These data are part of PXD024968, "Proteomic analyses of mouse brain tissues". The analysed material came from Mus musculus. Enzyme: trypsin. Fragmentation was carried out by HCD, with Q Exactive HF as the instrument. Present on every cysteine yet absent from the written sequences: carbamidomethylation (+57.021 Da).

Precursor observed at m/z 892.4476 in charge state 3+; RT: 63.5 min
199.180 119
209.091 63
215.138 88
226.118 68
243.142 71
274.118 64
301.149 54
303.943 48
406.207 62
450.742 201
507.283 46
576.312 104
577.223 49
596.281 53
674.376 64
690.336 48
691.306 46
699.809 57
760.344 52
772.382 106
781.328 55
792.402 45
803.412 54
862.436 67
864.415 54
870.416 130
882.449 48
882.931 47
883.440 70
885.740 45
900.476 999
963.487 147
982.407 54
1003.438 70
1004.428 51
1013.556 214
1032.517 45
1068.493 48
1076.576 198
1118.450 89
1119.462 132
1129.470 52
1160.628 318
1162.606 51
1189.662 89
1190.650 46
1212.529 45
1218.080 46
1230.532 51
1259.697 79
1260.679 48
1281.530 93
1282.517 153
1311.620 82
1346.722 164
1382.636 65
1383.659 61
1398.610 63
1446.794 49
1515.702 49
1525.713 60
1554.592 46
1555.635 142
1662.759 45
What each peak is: 674.38: y5, 803.41: y6, 900.48: y7, 450.74: y7++, 1013.56: y8, 507.28: y8++, 1160.63: y9, 1259.70: y10, 1346.72: y11, 243.14: b2, 406.21: b3, 982.41: b9, 1129.47: b10, 1230.53: b11, 1515.70: b14, 1662.76: b15, 883.44: y7-NH3, 226.12: b2-NH3, 1212.53: b11-H2O, 1398.61: b13-H2O, 699.81: b13-H2O++
Sequence: NKYGSETSDFTVSVFIPEEELRK
Probability correct: 99%
Monoisotopic mass: 2674.3126 Da
Precursor error: +3.1 ppm
Explained intensity: 47%
Bonds covered: 12 of 22
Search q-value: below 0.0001
Organism: Mus musculus
Measured neutral mass: 2674.321 Da
Further peaks fit a co-eluting peptide: TDSGAYILTATNPGGFAK (2+), giving 576.31: y6, 862.44: y9, 963.49: y10, 1076.58: y11